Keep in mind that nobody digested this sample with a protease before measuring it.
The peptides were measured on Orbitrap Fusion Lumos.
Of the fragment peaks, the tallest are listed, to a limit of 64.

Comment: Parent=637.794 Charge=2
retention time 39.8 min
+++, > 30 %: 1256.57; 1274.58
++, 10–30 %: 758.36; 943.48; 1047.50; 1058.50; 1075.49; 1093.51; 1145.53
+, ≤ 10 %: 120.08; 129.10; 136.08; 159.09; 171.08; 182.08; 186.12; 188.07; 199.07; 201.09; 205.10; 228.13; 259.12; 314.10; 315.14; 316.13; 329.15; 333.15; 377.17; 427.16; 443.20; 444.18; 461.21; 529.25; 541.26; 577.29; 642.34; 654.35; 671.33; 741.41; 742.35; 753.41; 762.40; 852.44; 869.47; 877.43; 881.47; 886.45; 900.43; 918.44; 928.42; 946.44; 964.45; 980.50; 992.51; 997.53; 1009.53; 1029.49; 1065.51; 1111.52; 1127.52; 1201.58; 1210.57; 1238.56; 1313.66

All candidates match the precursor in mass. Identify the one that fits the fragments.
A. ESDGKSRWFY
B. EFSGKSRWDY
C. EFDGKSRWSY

A

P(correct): 99%
Matched peaks: 1274.58 is p, 943.48 is y7, 758.36 is y5, 1058.50 is y8, 1145.53 is y9, 1093.51 is b9, 1075.49 is b9-H2O, 1065.51 is a9, 946.44 is b8, 928.42 is b8-H2O, 886.45 is y6, 182.08 is y1, 159.09 is W immonium, 329.15 is y2, 918.44 is a8, 671.33 is y4, 742.35 is b7-H2O, 120.08 is F immonium, 199.07 is b2-H2O, 314.10 is b3-H2O, 136.08 is Y immonium, 1127.52 is y9-H2O, 577.29 is internal SRWF